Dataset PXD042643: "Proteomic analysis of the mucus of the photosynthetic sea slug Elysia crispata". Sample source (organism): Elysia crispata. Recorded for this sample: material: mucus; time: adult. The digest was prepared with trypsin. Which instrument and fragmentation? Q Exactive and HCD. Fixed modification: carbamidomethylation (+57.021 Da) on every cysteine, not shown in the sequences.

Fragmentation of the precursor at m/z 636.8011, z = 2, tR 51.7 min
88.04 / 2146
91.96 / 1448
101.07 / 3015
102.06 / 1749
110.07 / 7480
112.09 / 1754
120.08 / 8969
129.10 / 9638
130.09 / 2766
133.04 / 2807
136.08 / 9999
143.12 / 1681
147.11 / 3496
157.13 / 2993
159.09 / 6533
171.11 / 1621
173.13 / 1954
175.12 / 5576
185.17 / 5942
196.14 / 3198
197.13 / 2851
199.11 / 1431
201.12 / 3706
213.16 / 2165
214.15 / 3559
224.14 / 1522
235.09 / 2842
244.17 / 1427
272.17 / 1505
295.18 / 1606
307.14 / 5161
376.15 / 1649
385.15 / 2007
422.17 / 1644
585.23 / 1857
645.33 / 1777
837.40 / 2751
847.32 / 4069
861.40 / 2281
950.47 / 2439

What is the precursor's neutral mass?
It is 1271.588 Da, since (m/z − 1.00728) × 2 gives that value.

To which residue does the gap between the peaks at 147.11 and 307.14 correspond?
Delta = 160.03; match: cysteine (C) with carbamidomethylation (residue mass 160.03).

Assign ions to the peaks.
m/z 88.04: imm D
m/z 101.07: a1
m/z 120.08: imm F
m/z 129.10: y1-H2O
m/z 130.09: y1-NH3
m/z 133.04: imm C(cam)
m/z 136.08: imm Y
m/z 147.11: y1
m/z 214.15: a2
m/z 224.14: b2-H2O
m/z 295.18: b3-H2O
m/z 307.14: y2
m/z 422.17: y3
m/z 585.23: y4

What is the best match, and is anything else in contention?
QLAIFDYDCK
Reliability: almost certain, 99%

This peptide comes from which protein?
Uncharacterized protein (RRG08_042754, A0AAE1CKR5), residues 2268 to 2277.